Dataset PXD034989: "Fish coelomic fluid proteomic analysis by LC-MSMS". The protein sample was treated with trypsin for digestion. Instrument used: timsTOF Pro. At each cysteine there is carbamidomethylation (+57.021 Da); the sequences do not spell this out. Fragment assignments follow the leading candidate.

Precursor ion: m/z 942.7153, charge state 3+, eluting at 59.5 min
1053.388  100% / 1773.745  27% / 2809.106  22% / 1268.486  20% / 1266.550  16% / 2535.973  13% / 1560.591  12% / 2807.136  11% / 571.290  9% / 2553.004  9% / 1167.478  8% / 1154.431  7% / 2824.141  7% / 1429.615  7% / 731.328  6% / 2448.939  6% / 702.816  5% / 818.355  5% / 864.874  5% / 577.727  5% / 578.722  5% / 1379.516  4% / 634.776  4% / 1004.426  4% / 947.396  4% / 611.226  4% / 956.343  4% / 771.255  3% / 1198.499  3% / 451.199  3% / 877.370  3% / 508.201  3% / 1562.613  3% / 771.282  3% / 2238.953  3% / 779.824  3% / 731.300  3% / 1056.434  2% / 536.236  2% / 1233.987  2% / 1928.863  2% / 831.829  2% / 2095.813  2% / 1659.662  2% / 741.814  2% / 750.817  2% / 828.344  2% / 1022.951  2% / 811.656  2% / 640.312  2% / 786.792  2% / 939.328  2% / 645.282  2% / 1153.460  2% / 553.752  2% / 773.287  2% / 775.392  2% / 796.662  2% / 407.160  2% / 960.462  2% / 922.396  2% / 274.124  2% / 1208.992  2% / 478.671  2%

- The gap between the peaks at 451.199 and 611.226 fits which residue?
  The residue matching the gap of 160.027 is cysteine (C) with carbamidomethylation, residue mass 160.031.

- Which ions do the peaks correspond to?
  y9	1053.388
b15	1773.745
y11	1268.486
b11	1266.550
y22-NH3	2535.973
y13	1560.591
b5	571.290
y22	2553.004
b10	1167.478
y10	1154.431
b12	1429.615
b6	731.328
y21-NH3	2448.939
b7	818.355
y10++	577.727
y12-H2O	1379.516
b9	1004.426
b8	947.396
y5	611.226
y8	956.343
y6	771.255
y4	451.199
internal YENT	508.201
y18	2095.813
y14	1659.662
y8-NH3	939.328
internal YEN	407.160
b2	274.124
y8++	478.671

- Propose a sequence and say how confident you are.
  LCSPLCSEGYVYENTPGQCCGSCK
Est. probability: 99%

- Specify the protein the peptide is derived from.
  Uncharacterized protein (A0A8C9X6V0, Sander lucioperca), residues 477 to 500.

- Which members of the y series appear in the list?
  y4, y5, y6, y8, y9, y10, y11, y13, y14, y18 and y22.

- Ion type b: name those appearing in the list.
  b2, b5, b6, b7, b8, b9, b10, b11, b12 and b15.